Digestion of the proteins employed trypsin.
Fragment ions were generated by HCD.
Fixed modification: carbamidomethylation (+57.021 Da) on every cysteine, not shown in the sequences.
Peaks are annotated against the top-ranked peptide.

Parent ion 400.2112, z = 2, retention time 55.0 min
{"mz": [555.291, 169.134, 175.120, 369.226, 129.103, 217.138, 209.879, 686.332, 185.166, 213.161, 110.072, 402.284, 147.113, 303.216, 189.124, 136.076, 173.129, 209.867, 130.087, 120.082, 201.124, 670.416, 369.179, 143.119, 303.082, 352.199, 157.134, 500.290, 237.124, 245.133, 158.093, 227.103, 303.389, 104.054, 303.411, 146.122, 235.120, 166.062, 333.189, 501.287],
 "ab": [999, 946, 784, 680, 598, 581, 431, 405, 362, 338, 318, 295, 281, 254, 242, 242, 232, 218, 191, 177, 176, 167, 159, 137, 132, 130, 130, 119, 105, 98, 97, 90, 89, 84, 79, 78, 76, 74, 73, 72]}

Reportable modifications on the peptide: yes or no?
Nope.

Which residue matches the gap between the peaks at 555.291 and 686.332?
The gap equals 131.041 and corresponds to methionine (M), which has a residue mass of 131.040.

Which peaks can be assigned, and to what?
555.29 y(5); 175.12 y(1); 369.23 y(3); 217.14 a(2); 686.33 y(6); 352.20 y(3)-NH3; 245.13 b(2); 158.09 y(1)-NH3; 104.05 M immonium

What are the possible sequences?
LMGEPPR [highly likely]